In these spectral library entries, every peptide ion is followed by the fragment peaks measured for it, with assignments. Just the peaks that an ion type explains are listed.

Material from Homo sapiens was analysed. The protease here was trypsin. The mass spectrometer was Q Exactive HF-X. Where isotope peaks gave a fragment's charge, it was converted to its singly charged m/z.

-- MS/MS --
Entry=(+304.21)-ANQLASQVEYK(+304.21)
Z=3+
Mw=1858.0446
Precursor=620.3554
136.076;9 = immonium Y
159.077;4 = AS internal
201.123;3 = VE-CO internal
216.098;11 = SQ internal
229.118;4 = VE internal
305.214;11 = tag ion
376.252;12 = b1
451.321;35 = y1
490.295;14 = b2
590.359;8 = a3
601.327;5 = b3-NH3
614.385;28 = y2
618.354;100 = b3
703.443;5 = a4
725.416;6 = y3-H2O
731.438;37 = b4
743.427;23 = y3
802.475;21 = b5
842.496;10 = y4
871.498;6 = b6-H2O
889.508;6 = b6
Confidence in the match: almost certain

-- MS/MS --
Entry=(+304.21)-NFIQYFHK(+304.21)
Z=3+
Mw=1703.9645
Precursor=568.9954
110.072;100 = immonium H
120.081;73 = immonium F
136.076;58 = immonium Y
285.135;6 = FH internal
305.214;26 = tag ion
419.258;36 = b1
451.321;89 = y1
538.332;19 = a2
566.327;83 = b2
588.380;79 = y2
679.411;45 = b3
735.449;14 = y3
779.475;6 = a4
807.471;54 = b4
898.513;9 = y4
942.539;6 = a5
970.536;16 = b5
Confidence in the match: almost certain